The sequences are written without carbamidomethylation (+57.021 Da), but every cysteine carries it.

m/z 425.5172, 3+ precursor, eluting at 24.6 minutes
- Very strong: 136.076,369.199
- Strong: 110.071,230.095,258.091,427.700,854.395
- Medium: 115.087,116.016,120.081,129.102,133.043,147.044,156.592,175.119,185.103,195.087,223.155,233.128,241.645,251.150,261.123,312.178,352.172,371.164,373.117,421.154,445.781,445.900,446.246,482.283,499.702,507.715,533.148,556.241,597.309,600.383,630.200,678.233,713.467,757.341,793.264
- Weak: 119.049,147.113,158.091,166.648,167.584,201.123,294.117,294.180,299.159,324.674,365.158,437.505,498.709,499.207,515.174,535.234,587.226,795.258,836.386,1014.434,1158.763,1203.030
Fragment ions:
- 369.199: y3
- 136.076: immonium Y
- 854.395: y7
- 427.700: y7^2+
- 258.091: PC internal
- 230.095: PC-28 internal
- 110.071: immonium H
- 482.283: y4
- 175.119: y1
- 421.154: b3
- 793.264: b6
- 371.164: y9^3+
- 133.043: immonium C(cam)
- 597.309: y5
- 241.645: y4^2+
- 757.341: y6
- 630.200: PCPCD internal
- 507.715: y8^2+
- 312.178: y2
- 185.103: y3^2+
- 373.117: PCD internal
- 233.128: a2
- 556.241: y9^2+
- 261.123: b2
- 533.148: CPCD internal
- 156.592: y2^2+
- 678.233: b5
- 352.172: y3-17
- 195.087: GH internal
- 499.207: y8-17^2+
- 515.174: PCPC internal
- 836.386: y7-18
- 299.159: y5^2+
- 498.709: y8-18^2+
- 158.091: y1-17
Hits:
* YPCPCDIGHR	near certain, 99%
PTMs: only the fixed ones
Backbone bonds with an ion: 9 of 9
Protein: Carboxymethylenebutenolidase homolog (CMBL, Q96DG6)
Residues: 6-15
Species: Homo sapiens
Precursor neutral mass: 1273.530 Da
Order not fixed by the main ion series: none

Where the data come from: The sample was prepared from Homo sapiens. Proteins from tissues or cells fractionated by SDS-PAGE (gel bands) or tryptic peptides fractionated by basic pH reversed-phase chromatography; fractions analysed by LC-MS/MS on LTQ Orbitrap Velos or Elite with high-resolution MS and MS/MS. Recorded for this sample: clinical group: histologically normal; time: adult; material: kidney; extract: SDS-PAGE gel protein fractionation; method: gel fractionation, LTQ Orbitrap Velos; fraction: 10. Precursor fragmentation: HCD.